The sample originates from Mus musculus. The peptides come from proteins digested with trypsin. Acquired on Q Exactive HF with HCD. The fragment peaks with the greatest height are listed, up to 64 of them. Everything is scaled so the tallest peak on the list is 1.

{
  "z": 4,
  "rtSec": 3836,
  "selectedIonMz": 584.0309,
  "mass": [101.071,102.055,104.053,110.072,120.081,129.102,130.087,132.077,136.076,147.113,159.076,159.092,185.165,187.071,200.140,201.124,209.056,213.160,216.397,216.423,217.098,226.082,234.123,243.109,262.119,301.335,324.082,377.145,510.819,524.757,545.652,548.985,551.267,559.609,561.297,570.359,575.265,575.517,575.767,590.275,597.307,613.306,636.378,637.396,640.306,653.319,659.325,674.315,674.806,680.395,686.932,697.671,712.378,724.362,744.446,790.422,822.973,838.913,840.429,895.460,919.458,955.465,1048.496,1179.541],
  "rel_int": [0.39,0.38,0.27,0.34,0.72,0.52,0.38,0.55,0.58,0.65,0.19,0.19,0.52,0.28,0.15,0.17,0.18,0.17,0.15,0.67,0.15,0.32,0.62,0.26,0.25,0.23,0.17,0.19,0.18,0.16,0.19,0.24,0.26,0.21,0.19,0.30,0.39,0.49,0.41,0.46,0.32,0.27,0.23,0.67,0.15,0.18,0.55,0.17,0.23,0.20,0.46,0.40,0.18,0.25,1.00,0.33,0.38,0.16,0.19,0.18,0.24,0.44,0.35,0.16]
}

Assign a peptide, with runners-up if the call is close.
NQDGEINRNIMEETERAWK 99%

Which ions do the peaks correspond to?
{"immonium Q": 101.071, "immonium E": 102.055, "immonium M": 104.053, "y1-H2O": 129.102, "y1-NH3": 130.087, "y1": 147.113, "immonium W": 159.092, "b2-NH3": 226.082, "b2": 243.109, "y8^2+": 524.757, "y13^3+": 559.609, "y9^2+": 590.275, "y14^3+": 597.307, "y16^3+": 659.325, "y17^3+": 697.671, "y6": 790.422, "y13^2+": 838.913, "y14^2+": 895.460, "y7": 919.458, "y8": 1048.496, "y9": 1179.541}

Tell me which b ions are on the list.
b2.

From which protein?
RING finger protein 214 (Rnf214, Q8BFU3), residues 332 to 350.